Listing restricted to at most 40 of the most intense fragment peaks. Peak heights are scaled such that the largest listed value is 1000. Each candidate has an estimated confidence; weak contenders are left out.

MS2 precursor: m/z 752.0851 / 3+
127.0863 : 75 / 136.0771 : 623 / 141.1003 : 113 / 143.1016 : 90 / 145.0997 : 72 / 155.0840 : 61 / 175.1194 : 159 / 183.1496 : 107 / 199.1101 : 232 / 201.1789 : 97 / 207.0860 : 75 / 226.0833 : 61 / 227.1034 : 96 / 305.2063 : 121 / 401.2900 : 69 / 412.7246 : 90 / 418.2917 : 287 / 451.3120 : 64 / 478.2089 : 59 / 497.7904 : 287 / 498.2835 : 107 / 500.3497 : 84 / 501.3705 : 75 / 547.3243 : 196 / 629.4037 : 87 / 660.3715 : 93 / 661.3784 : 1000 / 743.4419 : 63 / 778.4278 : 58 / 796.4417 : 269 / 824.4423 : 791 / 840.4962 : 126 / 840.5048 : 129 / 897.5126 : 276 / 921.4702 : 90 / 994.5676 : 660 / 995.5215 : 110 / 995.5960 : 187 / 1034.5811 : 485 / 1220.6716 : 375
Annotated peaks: 175.1194 (y1), 401.2900 (y3), 500.3497 (y4), 629.4037 (y5), 743.4419 (y6), 840.4962 (y7), 897.5126 (y8), 994.5676 (y9), 497.7904 (y9^2), 1220.6716 (y11), 418.2917 (b1), 661.3784 (b3), 824.4423 (b4), 1034.5811 (b6), 227.1034 (int PE), 136.0771 (imm(Y))
Putative peptide: (+304.21)-LENYPIPEPGPNEVLLR, secure, 99%
Chemical formula: C96[13C]7H164N25[15N]O30
Matched intensity: 68%
Bonds covered: 12 of 16
Taxon: Homo sapiens
Residues the ladder does not order: E2-N3, P5-I6, P7-E8

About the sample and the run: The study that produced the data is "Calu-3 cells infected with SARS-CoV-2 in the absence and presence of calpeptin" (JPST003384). This sample is of Homo sapiens origin. The protease used was trypsin. Instrument of acquisition: TripleTOF 5600.